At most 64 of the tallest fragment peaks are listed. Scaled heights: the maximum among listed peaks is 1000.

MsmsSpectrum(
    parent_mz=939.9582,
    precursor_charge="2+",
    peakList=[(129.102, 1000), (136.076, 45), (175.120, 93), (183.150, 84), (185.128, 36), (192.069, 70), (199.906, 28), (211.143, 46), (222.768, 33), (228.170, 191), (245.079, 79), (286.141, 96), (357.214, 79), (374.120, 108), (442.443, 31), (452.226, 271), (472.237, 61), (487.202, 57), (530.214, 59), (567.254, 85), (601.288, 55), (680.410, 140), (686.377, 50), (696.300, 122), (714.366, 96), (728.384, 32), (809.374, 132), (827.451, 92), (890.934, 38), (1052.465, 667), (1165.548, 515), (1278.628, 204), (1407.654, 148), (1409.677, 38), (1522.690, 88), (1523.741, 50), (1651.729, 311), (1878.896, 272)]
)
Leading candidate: VKEDELINEIEDYNR
Match probability: 99%
Mods: none | Share of listed intensity explained: 70% | Backbone bonds with an ion: 11 of 14 | Protein: Uncharacterized protein YydD (yydD, Q45598) | Position in protein: 218-232 | Organism: Bacillus subtilis | Residues the ladder does not order: V1-K2, N8-E9, Y13-N14
Interpreted peaks:
ion	m/z
y1	175.120
y3	452.226
y4	567.254
y5	696.300
y6	809.374
y8	1052.465
y9	1165.548
y10	1278.628
y11	1407.654
y12	1522.690
y13	1651.729
b2	228.170
b3	357.214
b4	472.237
b5	601.288
b6	714.366
b7	827.451
b2-NH3	211.143
b12-H2O	1409.677
a6	686.377
p	1878.896
int ED	245.079
int EDE	374.120
int EDEL	487.202
imm Y	136.076

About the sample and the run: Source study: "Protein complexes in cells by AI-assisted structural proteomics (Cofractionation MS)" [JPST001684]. The sample derives from Bacillus subtilis subsp. subtilis str. 168. The study maps protein–protein interactions in Bacillus subtilis by combining in-cell crosslinking MS, co-fractionation MS and AlphaFold-Multimer structure prediction. In this co-fractionation dataset, lysates of cells crosslinked in vivo with DSSO and of untreated cells (three replicates each) were separated by size exclusion chromatography and fractions analysed by label-free LC-MS/MS to compare co-elution profiles. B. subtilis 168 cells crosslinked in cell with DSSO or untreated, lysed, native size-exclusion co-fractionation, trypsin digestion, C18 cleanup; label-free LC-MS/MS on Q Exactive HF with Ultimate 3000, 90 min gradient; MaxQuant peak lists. Sample conditions: strain: 168. The digesting enzyme was trypsin.